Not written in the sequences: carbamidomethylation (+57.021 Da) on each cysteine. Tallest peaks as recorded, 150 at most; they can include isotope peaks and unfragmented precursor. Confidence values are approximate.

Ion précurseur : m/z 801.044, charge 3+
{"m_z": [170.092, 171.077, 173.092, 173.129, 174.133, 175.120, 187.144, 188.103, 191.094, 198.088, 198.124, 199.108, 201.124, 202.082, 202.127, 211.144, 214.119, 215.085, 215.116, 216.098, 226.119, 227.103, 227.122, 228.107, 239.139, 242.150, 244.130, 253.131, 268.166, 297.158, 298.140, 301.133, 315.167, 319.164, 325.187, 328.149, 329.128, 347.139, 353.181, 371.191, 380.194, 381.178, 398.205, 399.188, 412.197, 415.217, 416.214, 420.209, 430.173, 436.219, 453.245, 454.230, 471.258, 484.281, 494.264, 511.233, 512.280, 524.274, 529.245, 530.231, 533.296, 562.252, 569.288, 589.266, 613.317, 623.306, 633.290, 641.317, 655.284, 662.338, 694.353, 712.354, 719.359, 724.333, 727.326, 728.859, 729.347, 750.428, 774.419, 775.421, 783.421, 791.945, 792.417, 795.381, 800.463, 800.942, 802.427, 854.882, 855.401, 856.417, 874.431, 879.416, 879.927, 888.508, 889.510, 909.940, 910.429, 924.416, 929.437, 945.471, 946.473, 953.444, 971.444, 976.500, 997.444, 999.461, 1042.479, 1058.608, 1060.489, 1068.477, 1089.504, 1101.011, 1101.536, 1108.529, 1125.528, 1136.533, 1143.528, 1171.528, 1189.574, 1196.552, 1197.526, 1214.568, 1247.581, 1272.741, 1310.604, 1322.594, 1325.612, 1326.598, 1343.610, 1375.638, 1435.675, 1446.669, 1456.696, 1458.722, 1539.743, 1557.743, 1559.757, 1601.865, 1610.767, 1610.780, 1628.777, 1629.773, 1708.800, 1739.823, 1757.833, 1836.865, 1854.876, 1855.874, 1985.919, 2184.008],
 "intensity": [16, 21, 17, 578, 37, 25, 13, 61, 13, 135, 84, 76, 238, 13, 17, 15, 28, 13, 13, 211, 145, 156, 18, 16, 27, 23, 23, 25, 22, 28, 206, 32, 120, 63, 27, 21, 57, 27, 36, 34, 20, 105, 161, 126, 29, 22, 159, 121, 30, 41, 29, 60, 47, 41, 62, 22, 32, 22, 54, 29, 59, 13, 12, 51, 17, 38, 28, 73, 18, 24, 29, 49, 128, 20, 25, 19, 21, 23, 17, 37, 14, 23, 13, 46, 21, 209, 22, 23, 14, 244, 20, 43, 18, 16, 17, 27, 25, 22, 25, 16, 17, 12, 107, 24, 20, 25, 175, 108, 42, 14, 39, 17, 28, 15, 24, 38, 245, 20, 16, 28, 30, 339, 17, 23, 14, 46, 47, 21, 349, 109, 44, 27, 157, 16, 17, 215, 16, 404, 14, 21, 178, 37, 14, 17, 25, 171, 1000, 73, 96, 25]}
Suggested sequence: TVNTMPEATLEATADHGEITGDK
Match confidence: 0.99
Alternative assignments: none close
Modifications: none
Formula: C99H161N27O40S
Share of listed intensity explained: 66%
Cleavages seen: 19 of 22
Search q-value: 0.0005
Protein match: Transaldolase (tal2, A0ABY3ZE15)
Residues whose order the peaks leave open: T1-V2, G21-K23
Marked peaks: int(AT) (173.092), a2 (173.129), a2+i (174.133), int(NT-CO) (188.103), int(NT-H2O) (198.088), int(PE-CO) (199.108), b2 (201.124), b2+i (202.127), int(VN) (214.119), int(NT) (216.098), int(PE) (227.103), int(PE)+i (228.107), y2-H2O (244.130), b3-H2O (297.158), b3-NH3 (298.140), b3 (315.167), y3 (319.164), int(NTM-H2O) (329.128), int(NTM) (347.139), b4-H2O (398.205), b4-NH3 (399.188), int(EATL) (415.217), b4 (416.214), y4 (420.209), b5-H2O (529.245), b5-NH3 (530.231), y5 (533.296), int(PEATLE) (641.317), y6 (662.338), y7 (719.359), y8 (856.417), y17(2+) (879.416), y9 (971.444), y10 (1042.479), y21(2+) (1101.011), y11-H2O (1125.528), y11 (1143.528), y12-H2O (1196.552), y12 (1214.568), y13 (1343.610), y14 (1456.696), y15-H2O (1539.743), y15 (1557.743), y16-H2O (1610.780), y16 (1628.777), y16+i (1629.773), y17 (1757.833), y18-H2O (1836.865), y18 (1854.876), y18+i (1855.874), y19 (1985.919)

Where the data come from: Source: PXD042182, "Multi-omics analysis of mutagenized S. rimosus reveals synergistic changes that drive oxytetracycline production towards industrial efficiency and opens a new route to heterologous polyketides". The sample was sourced from Streptomyces rimosus subsp. rimosus. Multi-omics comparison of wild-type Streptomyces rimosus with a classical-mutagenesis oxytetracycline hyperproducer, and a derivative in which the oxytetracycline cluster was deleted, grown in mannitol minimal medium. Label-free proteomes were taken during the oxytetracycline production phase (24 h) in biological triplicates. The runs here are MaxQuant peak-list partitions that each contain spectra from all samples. Experimental condition: material: cells. Protease for the digest: trypsin. The instrument used was Q Exactive HF. Where isotope peaks gave a fragment's charge, it was converted to its singly charged m/z.